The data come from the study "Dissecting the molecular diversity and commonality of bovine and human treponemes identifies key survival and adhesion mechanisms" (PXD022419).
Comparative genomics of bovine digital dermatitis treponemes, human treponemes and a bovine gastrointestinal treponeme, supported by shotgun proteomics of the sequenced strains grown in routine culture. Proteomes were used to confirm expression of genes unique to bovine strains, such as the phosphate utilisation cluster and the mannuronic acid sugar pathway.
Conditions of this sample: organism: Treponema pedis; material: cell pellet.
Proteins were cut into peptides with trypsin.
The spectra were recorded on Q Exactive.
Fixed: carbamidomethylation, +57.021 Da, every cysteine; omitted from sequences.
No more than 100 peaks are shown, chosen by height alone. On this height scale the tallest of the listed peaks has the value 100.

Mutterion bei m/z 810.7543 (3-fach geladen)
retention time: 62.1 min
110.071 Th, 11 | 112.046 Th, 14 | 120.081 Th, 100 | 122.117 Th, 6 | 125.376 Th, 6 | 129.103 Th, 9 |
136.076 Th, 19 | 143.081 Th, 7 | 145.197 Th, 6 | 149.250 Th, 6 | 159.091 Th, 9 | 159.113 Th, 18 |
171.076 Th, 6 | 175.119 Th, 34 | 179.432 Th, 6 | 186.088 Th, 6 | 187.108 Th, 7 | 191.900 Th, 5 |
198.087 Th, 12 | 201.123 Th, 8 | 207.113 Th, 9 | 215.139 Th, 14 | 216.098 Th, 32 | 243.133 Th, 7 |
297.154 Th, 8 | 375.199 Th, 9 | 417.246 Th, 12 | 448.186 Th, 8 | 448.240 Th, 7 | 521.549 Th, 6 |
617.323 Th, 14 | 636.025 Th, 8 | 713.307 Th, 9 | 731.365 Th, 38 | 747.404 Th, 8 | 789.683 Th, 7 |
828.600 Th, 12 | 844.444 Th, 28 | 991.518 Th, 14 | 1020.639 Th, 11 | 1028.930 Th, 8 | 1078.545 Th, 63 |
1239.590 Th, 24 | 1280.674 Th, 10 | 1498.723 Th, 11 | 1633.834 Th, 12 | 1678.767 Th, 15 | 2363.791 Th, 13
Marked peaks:
175.12,y1 +R
417.25,y3 +LE
617.32,y5 +AE
731.37,y6 +N
844.44,y7 +I
991.52,y8 +F
1078.55,y9 +S
216.10,b2 +NT
1239.59,b12
198.09,b2-H2O
297.15,b3-H2O
186.09,int. NA
201.12,int. TV
215.14,int. EL-CO
243.13,int. EL
375.20,int. FIN
110.07,H immonium
120.08,F immonium
Leading candidate: NTVLVAHNAGFDISFINAELER (prob. 90%)
Modifications: none
Monoisotopic mass: 2429.2339 Da
Precursor mass error: +2.9 ppm
Protein: DNA polymerase III (TPE_2215, S6A8Z5)
Protein positions: 94-115